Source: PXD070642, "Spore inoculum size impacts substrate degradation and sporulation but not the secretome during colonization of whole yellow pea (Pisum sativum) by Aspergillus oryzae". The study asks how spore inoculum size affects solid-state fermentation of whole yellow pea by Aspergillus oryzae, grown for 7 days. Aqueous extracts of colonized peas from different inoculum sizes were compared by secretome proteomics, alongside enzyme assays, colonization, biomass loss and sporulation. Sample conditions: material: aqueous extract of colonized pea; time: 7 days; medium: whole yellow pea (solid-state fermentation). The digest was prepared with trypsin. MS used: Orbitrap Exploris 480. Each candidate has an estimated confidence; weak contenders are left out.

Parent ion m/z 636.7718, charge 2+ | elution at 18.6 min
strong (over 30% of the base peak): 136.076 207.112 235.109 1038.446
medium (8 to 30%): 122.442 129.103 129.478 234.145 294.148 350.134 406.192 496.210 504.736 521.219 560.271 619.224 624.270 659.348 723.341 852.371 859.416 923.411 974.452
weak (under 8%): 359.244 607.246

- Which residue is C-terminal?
  The residue is lysine (K).

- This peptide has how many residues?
  Residues: 11.

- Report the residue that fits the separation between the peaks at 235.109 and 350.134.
  A residue mass of 115.027, that of aspartate (D), matches the observed gap of 115.025.

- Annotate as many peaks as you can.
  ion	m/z
y2 +M[+15.9949]K	294.148
y4 +SD	496.210
y5 +Q	624.270
y6 +V	723.341
y7 +E	852.371
y8 +A	923.411
y9 +D	1038.446
b2 +YA	235.109
b3 +D	350.134
y1-H2O	129.103
y5-CH4SO	560.271
y5-NH3	607.246
y8-CH4SO	859.416
y9-CH4SO	974.452
a2	207.112
imm Y	136.076

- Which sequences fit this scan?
  YADAEVQSDM[+15.9949]K (99%)

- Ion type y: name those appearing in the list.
  y2, y4, y5, y6, y7, y8 and y9.

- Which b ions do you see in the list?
  b2 and b3.

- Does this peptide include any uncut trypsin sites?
  No.

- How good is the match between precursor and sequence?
  The computed m/z is 636.7743; the error is therefore -3.9 ppm.